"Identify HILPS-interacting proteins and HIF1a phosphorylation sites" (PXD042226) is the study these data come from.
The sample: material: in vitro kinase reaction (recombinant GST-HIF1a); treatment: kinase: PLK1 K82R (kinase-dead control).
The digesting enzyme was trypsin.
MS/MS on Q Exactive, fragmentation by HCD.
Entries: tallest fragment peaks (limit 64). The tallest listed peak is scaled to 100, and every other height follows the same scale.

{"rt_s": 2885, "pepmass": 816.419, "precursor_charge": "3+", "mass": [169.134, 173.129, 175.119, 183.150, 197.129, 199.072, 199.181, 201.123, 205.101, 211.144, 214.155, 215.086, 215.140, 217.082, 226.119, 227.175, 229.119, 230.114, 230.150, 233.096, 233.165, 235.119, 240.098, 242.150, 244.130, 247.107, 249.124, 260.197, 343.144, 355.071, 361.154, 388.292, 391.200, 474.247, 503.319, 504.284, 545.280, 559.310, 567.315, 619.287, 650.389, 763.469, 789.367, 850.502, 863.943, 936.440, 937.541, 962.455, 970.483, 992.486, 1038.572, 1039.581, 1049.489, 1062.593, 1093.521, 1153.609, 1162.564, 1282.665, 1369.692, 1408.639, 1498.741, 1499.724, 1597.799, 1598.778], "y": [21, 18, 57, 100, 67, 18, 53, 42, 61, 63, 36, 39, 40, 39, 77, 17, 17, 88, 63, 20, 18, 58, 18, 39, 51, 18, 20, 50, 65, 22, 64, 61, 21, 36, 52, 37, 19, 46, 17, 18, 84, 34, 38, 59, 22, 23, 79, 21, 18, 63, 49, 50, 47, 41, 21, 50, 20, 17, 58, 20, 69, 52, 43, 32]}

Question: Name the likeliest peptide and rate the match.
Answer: MTQLFTKVESEDTSSLFDKLK (confidence 99%)

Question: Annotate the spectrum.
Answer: 650.389 (y5), 937.541 (y8), 1498.741 (y13), 343.144 (b3-H2O), 361.154 (b3), 205.101 (a2), 388.292 (y3), 850.502 (y7), 1369.692 (y12), 503.319 (y4), 1153.609 (y10), 1039.581 (y9+i), 260.197 (y2), 1038.572 (y9), 1597.799 (y14), 215.086 (b2-H2O), 504.284 (LFDK internal), 474.247 (b4), 763.469 (y6), 391.200 (FDK internal), 233.096 (b2), 1282.665 (y11)

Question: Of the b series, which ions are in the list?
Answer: b2, b3 and b4.

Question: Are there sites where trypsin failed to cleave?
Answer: Cleavage did not occur after K7 and K19; the total is 2.

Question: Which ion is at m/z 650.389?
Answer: At m/z 650.389 the ion is y5, which denotes the last 5 residues (FDKLK), charge 1+.